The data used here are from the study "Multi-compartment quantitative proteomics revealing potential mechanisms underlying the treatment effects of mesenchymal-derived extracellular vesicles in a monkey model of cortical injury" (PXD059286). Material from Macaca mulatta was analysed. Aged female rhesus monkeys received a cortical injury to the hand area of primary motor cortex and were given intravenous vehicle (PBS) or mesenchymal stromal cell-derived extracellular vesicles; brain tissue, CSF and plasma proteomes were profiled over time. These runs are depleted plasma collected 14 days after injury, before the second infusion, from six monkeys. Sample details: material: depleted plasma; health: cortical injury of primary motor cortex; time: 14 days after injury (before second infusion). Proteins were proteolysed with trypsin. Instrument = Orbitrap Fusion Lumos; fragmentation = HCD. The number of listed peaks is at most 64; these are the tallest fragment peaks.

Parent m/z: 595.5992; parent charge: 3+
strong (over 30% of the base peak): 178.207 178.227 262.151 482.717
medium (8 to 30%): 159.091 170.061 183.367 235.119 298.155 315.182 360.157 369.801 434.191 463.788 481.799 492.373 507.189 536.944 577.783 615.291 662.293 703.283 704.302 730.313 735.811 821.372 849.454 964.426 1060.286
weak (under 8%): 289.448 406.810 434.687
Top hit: WKM(+15.99)PFDPHDTHDSR
Confidence: confident
Chemical formula: C78H109N23O24S
Theoretical neutral mass: 1783.7737 Da
Precursor error: +1.2 ppm
Bonds covered: 7 of 13
Measured neutral mass: 1783.776 Da
Order not fixed by the main ion series: W1-K2, P4-D6, T10-D12, S13-R14
Assigned peaks:
| m/z | ion |
|---|---|
| 159.091 | imm. W |
| 235.119 | int. PH |
| 262.151 | y2 |
| 298.155 | b2-NH3 |
| 315.182 | b2 |
| 360.157 | y3-NH3 |
| 434.191 | y7++ |
| 482.717 | y8++ |
| 615.291 | y5 |
| 662.293 | y11++ |
| 703.283 | int. PHDTHD |
| 730.313 | y6 |
| 735.811 | y12++ |
| 821.372 | b6 |
| 964.426 | y8 |